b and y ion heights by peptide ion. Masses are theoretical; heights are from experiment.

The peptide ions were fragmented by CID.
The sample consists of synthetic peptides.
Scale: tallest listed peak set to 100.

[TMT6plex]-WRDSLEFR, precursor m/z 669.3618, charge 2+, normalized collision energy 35
322.187 | 85 [y2]
416.250 | 5 [b1]
444.250 | 1 [b5++]
508.772 | 7 [b6++]
564.314 | 3 [y4]
572.351 | 11 [b2]
582.306 | 12 [b7++]
651.346 | 75 [y5]
687.378 | 37 [b3]
766.373 | 14 [y6]
774.410 | 2 [b4]
887.494 | 8 [b5]
1016.536 | 100 [b6]
1163.605 | 15 [b7]

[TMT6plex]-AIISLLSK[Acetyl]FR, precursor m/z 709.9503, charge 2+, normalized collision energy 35
301.207 | 52 [b1]
322.187 | 3 [y2]
414.291 | 64 [b2]
492.293 | 5 [y3]
527.375 | 41 [b3]
559.850 | 1 [y9++]
579.325 | 24 [y4]
614.407 | 51 [b4]
622.894 | 2 [b9++]
692.409 | 35 [y5]
727.492 | 39 [b5]
805.493 | 44 [y6]
840.576 | 45 [b6]
892.525 | 100 [y7]
927.608 | 16 [b7]
1005.609 | 91 [y8]
1097.713 | 10 [b8]
1118.693 | 58 [y9]
1244.782 | 15 [b9]

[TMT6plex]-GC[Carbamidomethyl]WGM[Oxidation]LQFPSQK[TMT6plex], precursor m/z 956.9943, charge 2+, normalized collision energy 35
376.276 | 16 [y1]
447.222 | 8 [b2]
504.334 | 6 [y2]
591.366 | 6 [y3]
633.302 | 8 [b3]
688.419 | 100 [y4]
690.323 | 8 [b4]
835.488 | 43 [y5]
837.359 | 12 [b5]
963.546 | 8 [y6]
1076.630 | 12 [y7]
1078.501 | 26 [b7]
1223.666 | 2 [y8]
1225.570 | 44 [b8]
1280.687 | 8 [y9]
1409.654 | 4 [b10]
1466.766 | 4 [y10]
1537.713 | 8 [b11]
1626.797 | 1 [y11]

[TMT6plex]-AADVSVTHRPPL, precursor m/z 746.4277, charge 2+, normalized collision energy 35
229.155 | 5 [y2]
301.207 | 13 [b1]
326.207 | 24 [y3]
360.711 | 1 [y6++]
372.244 | 8 [b2]
482.309 | 11 [y4]
487.271 | 100 [b3]
503.296 | 2 [y9++]
505.777 | 2 [b8++]
560.809 | 10 [y10++]
583.828 | 70 [b9++]
586.340 | 17 [b4]
596.328 | 5 [y11++]
619.367 | 16 [y5]
632.354 | 8 [b10++]
673.372 | 20 [b5]
680.880 | 56 [b11++]
720.415 | 22 [y6]
772.440 | 15 [b6]
819.484 | 6 [y7]
873.488 | 16 [b7]
906.516 | 24 [y8]
1005.584 | 88 [y9]
1010.547 | 10 [b8]
1120.611 | 13 [y10]
1166.648 | 18 [b9]
1191.648 | 11 [y11]
1263.701 | 4 [b10]

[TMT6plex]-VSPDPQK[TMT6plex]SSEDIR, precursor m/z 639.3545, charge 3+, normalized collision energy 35
288.203 | 24 [y2]
329.239 | 6 [b1]
403.230 | 3 [y3]
416.271 | 6 [b2]
532.273 | 3 [y4]
605.863 | 4 [b7++]
619.305 | 2 [y5]
628.350 | 96 [b4]
644.857 | 100 [y9++]
692.895 | 1 [b9++]
702.370 | 1 [y10++]
706.337 | 2 [y6]
750.896 | 3 [y11++]
757.417 | 5 [b10++]
794.412 | 7 [y12++]
814.930 | 57 [b11++]
871.472 | 6 [b12++]

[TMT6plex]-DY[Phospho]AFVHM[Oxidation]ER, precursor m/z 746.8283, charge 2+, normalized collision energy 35
304.162 | 12 [y2]
344.166 | 4 [y5++]
345.197 | 33 [b1]
417.700 | 4 [y6++]
451.197 | 14 [y3]
521.733 | 8 [b6++]
574.733 | 4 [y8++]
588.256 | 74 [y4]
595.251 | 8 [b7++]
659.264 | 29 [b3]
687.324 | 27 [y5]
806.332 | 30 [b4]
834.393 | 11 [y6]
905.430 | 100 [y7]
1042.460 | 34 [b6]
1148.459 | 22 [y8]
1189.495 | 8 [b7]
1318.538 | 23 [b8]

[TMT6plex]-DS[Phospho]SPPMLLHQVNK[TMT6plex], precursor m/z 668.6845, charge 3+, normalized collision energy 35
345.197 | 19 [b1]
359.226 | 7 [y4++]
376.276 | 54 [y1]
427.756 | 50 [y5++]
484.298 | 10 [y6++]
490.319 | 80 [y2]
512.195 | 19 [b2]
540.840 | 16 [y7++]
589.387 | 91 [y3]
599.228 | 17 [b3]
606.360 | 100 [y8++]
644.304 | 56 [b9++]
654.887 | 50 [y9++]
696.280 | 9 [b4]
703.413 | 49 [y10++]
708.333 | 99 [b10++]
717.446 | 85 [y4]
746.929 | 68 [y11++]
757.867 | 61 [b11++]
793.333 | 7 [b5]
814.889 | 14 [b12++]
830.428 | 27 [y12++]
854.505 | 27 [y5]
924.374 | 50 [b6]
967.589 | 7 [y6]
1037.458 | 20 [b7]
1080.673 | 2 [y7]
1150.542 | 35 [b8]
1211.713 | 1 [y8]
1287.601 | 1 [b9]